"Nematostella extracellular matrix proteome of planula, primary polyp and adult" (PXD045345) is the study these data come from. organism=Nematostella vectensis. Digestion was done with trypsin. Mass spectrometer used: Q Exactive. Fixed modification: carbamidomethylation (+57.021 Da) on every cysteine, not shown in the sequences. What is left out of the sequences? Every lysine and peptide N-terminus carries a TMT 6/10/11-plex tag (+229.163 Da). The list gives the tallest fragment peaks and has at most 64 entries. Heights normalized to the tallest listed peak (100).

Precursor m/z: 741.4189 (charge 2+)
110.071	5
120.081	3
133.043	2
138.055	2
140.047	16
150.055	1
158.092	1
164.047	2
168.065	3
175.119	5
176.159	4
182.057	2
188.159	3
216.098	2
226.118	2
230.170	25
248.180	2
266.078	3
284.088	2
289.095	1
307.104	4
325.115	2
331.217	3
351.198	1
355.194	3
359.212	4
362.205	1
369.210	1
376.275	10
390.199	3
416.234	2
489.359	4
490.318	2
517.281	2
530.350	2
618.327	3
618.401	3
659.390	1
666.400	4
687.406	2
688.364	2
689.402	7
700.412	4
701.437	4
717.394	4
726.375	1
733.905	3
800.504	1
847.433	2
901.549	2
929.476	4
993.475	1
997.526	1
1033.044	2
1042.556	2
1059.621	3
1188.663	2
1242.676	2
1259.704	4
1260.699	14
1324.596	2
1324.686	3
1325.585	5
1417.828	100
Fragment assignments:
376.275  y1+
489.359  y2+
618.401  y3+
359.212  b1+
416.234  b2+
517.281  b3+
618.327  b4+
717.394  b5+
993.475  b7+
701.437  y4-CH4SO+
800.504  y5-CH4SO+
901.549  y6-CH4SO+
1059.621  y8-CH4SO+
929.476  b7-CH4SO+
1042.556  b8-CH4SO+
331.217  a1+
689.402  a5+
230.170  cleaved tag
Ranked matches:
  EGTTVM[Oxidation]ELK	fairly confident, 90%
Formula: C58[13C]8H114N12[15N]2O21S; Precursor mass error: +1.3 ppm; Bonds covered: 8 of 8; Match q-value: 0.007; From protein: Elongin-B (NEMVEDRAFT_v1g116912, A7SFY6); Protein positions: 20-28; Precursor neutral mass: 1480.823 Da